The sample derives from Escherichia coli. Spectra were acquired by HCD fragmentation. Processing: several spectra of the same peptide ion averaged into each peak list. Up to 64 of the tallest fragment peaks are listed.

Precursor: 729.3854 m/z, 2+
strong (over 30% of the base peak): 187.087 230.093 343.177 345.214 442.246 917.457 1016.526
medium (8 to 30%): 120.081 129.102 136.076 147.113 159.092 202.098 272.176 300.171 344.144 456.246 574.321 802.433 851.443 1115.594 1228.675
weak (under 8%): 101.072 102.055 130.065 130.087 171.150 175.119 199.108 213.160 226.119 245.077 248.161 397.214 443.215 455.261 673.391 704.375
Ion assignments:
147.113	y1
248.161	y2
345.214	y3
574.321	y5
673.391	y6
802.433	y7
917.457	y8
1016.526	y9
1115.594	y10
1228.675	y11
230.093	b1
343.177	b2
442.246	b3
129.102	y1-H2O
130.087	y1-NH3
455.261	y4-H2O
456.246	y4-NH3
202.098	a1
199.108	int(PT)
213.160	int(LV)
226.119	int(QP)
245.077	int(DE)
344.144	int(VDE)
443.215	int(VVDE)
101.072	immonium Q
102.055	immonium E
159.092	immonium W
Putative IDs: {"(+43.01)-WLVVDEVTQPTK": "99%"}
Calculated monoisotopic mass: 1456.7562 Da | Matched intensity: 78% | Bonds covered: 10 of 11 | From protein: Transcription termination/antitermination protein NusA (nusA, P0AFF6) | Location: 62-73 | Organism: Escherichia coli | Order taken from the database: T8-Q9